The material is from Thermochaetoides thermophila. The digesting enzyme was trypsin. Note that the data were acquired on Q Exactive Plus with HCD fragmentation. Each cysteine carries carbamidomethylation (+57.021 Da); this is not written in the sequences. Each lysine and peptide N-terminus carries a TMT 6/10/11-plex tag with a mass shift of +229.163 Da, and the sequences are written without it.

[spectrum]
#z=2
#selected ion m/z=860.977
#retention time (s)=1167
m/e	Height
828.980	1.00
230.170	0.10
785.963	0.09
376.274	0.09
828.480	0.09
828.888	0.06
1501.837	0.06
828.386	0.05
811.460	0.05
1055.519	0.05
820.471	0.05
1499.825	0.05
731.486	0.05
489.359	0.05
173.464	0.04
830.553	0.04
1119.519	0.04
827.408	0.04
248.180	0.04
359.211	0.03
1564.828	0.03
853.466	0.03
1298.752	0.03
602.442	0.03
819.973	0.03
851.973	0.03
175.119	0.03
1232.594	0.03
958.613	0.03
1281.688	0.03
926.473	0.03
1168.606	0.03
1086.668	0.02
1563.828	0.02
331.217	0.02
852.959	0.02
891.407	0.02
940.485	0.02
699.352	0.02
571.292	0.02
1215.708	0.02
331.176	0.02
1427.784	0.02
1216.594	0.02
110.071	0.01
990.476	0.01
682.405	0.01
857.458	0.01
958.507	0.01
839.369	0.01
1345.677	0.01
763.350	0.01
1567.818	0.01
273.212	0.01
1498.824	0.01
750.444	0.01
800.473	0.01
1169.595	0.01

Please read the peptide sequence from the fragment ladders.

Taking the precursor at m/z 860.977 with its charge of 2+, we get a neutral mass of 1719.939 Da.

y series from the C-terminal end, starting value H2O + H+ (19.018):
y1 376.274: +357.256 = K(+229.16)
y2 489.359: +113.085 = L/I
y3 602.442: +113.083 = L/I
y4 731.486: +129.044 = E
y5 830.553: +99.067 = V
y6 958.613: +128.060 = Q
y7 1086.668: +128.055 = Q
y8 1215.708: +129.040 = E
Between the last y ion and the whole peptide (MH+): 505.24 = a gap (could be E + M(+15.99), after taking off the terminal +229.16, in either order)

b ions, from the N-terminus, starting at a proton (1.007):
b1 359.211: +358.204 = E with the terminal +229.16
b 763.350: +404.139 = residues not identified by this step
b 891.407: +128.057 = Q
b 990.476: +99.069 = V
b 1119.519: +129.043 = E
b 1232.594: +113.075 = L/I
b 1345.677: +113.083 = L/I
How far from the last b ion to MH+ minus water? 357.26 = K(+229.16)

Across the two ladders, b 359.211 to the complement of y 1215.708: 147.03 = M(+15.99)

Match: EM(+15.99)EQQVEILK, calculated mass 1719.948 Da. These steps cannot tell L from I.

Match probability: 0.99
Peak annotations:
tag ion	230.170
a1	331.217
b1	359.211
y1	376.274
y2	489.359
b3-CH4SO	571.292
y3	602.442
b4-CH4SO	699.352
y4	731.486
b4	763.350
b5-CH4SO	827.408
precursor-CH4SO^2	828.980
y5	830.553
precursor-H2O^2	851.973
b5	891.407
b6-CH4SO	926.473
y6	958.613
b6	990.476
b7-CH4SO	1055.519
y7	1086.668
b7	1119.519
b8-CH4SO	1168.606
y8	1215.708
b8	1232.594
b9-CH4SO	1281.688
y9-CH4SO	1298.752
b9	1345.677